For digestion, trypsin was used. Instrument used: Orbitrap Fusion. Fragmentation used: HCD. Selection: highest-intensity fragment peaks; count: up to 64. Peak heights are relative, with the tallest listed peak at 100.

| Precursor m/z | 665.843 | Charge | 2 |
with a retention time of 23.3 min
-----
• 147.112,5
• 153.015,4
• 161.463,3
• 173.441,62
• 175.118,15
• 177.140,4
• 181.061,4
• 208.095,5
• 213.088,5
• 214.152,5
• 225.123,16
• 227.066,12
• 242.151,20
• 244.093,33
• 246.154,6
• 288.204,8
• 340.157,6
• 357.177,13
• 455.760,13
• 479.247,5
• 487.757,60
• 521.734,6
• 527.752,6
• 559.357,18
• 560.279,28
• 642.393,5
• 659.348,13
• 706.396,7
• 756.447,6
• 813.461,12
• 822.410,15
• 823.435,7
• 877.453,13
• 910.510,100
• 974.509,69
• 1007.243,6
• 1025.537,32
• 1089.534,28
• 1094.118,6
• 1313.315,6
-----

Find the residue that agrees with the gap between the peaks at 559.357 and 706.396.
Gap of 147.039 observed, consistent with residue mass 147.035 for methionine (M) with oxidation.

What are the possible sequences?
IQDPGNM(ox)GTIIR
Reliability: 99%

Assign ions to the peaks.
ion	m/z
y1	175.118
internal DP	213.088
a2	214.152
b2-NH3	225.123
b2	242.151
internal QD	244.093
y2	288.204
b3	357.177
y9-CH4SO 2+	455.760
y9-NH3 2+	479.247
y9 2+	487.757
y5	559.357
y6-CH4SO	642.393
y6	706.396
y8-CH4SO	813.461
y8	877.453
y9-CH4SO	910.510
y9	974.509
y10-CH4SO	1025.537
y10	1089.534

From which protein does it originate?
tRNA/rRNA methyltransferase, SpoU (CD630_06980, Q189P1), residues 87 to 98.

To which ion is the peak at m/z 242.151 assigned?
Ion b2 is the peak at m/z 242.151: the first 2 residues (IQ), charge 1+.